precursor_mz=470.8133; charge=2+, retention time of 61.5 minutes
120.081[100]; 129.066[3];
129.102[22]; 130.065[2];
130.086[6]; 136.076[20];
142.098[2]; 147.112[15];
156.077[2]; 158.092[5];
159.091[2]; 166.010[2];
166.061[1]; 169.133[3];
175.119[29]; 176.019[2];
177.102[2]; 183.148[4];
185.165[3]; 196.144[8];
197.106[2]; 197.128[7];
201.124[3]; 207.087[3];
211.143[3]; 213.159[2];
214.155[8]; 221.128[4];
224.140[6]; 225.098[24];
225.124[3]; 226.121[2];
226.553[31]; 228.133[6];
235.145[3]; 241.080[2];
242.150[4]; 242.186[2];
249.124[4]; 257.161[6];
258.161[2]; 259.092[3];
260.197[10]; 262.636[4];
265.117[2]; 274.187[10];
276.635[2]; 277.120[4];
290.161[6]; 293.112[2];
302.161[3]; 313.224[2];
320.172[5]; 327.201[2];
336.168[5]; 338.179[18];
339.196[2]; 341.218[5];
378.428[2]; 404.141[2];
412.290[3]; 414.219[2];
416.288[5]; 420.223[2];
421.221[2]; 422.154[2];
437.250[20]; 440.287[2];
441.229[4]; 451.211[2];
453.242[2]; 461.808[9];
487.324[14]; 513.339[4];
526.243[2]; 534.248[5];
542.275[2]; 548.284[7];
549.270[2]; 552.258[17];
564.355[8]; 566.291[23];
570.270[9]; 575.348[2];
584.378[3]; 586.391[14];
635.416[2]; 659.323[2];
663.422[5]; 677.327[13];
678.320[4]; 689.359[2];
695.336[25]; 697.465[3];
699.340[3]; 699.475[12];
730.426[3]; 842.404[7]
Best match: QLLVAGVIK [secure, 99%]
PTMs: none | Elemental formula: C44H81N11O11 | Calculated mass: 939.6117 Da | Error: +0.4 ppm | Matched intensity: 21% | Bond coverage: 6 of 8 | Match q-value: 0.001 | Species: Fervidobacterium pennivorans | Precursor neutral mass: 939.612 Da
What each peak is:
m/z 129.102: y(1)-18
m/z 130.086: y(1)-17
m/z 147.112: y(1)
m/z 214.155: a(2)
m/z 224.140: b(2)-18
m/z 225.124: b(2)-17
m/z 242.150: b(2)
m/z 242.186: y(2)-18
m/z 260.197: y(2)
m/z 416.288: y(4)
m/z 461.808: precursor-18(2+)
m/z 487.324: y(5)
m/z 564.355: b(6)-18
m/z 586.391: y(6)
m/z 663.422: b(7)-18
m/z 699.475: y(7)
Looks chimeric with: HSLMTFEEYVR/3 at m/z 471.23, with y(1) 175.119, b(2) 225.098, y(2) 274.187, b(3) 338.179, y(3) 437.250, y(4) 566.291, b(5) 570.270, y(5) 695.336, y(6) 842.404

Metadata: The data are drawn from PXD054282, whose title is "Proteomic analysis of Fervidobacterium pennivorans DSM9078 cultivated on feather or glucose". The sample was obtained from Fervidobacterium pennivorans DSM 9078. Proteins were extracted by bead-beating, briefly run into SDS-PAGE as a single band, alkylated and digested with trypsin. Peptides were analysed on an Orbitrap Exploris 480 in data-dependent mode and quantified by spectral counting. Sample details: strain: DSM 9078; genome: CP003260. The proteins underwent trypsin digestion. Acquired on Orbitrap Exploris 480.